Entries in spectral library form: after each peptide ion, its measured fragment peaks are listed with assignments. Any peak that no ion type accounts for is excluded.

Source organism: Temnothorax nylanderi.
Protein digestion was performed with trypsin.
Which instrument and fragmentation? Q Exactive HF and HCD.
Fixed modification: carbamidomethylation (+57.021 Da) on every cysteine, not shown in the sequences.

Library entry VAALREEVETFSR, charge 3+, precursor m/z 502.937
(668.847 100) = y11(2+)
(704.366 94) = y12(2+)
(171.113 26) = b2
(175.120 22) = y1
(510.266 14) = y4
(633.327 14) = y10(2+)
(639.313 12) = y5
(695.862 11) = y12-NH3(2+)
(769.422 11) = b7
(409.222 9) = y3
(660.332 8) = y11-NH3(2+)
(996.460 8) = y8
(245.124 7) = y2-NH3
(659.838 6) = y11-H2O(2+)
(738.380 6) = y6
Chance of being right: 0.99

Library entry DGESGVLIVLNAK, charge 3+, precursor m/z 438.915
(445.276 100) = y4
(544.345 98) = y5
(332.194 54) = y3
(213.160 40) = internal VL
(185.166 37) = internal VL-CO
(657.430 35) = y6
(218.151 33) = y2
(199.181 29) = internal LI-CO
(147.113 28) = y1
(228.135 26) = internal LN
(545.224 25) = b6
(428.142 23) = b5-H2O
(145.062 23) = a2
(227.176 20) = internal LI
(327.204 16) = internal VLN
(517.224 16) = a6
(284.085 16) = b3-H2O
(770.514 16) = y7
(527.214 15) = b6-H2O
(302.100 13) = b3
Chance of being right: 0.99

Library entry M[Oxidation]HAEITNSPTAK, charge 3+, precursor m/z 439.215
(485.183 100) = b4
(416.250 56) = y4
(617.326 51) = y6
(356.138 40) = b3
(598.265 38) = b5
(285.101 38) = b2
(503.281 34) = y5
(147.113 27) = y1
(218.151 25) = y2
(319.198 21) = y3
(600.301 19) = y6-NH3
(421.182 18) = b4-CH4SO
(221.104 17) = b2-CH4SO
(208.630 17) = y4(2+)
(681.296 13) = b6-H2O
(457.187 12) = a4
(292.142 11) = b3-CH4SO
(701.351 11) = y7-NH3
(718.370 10) = y7
(570.271 9) = a5
(350.160 9) = b6(2+)
Chance of being right: 0.99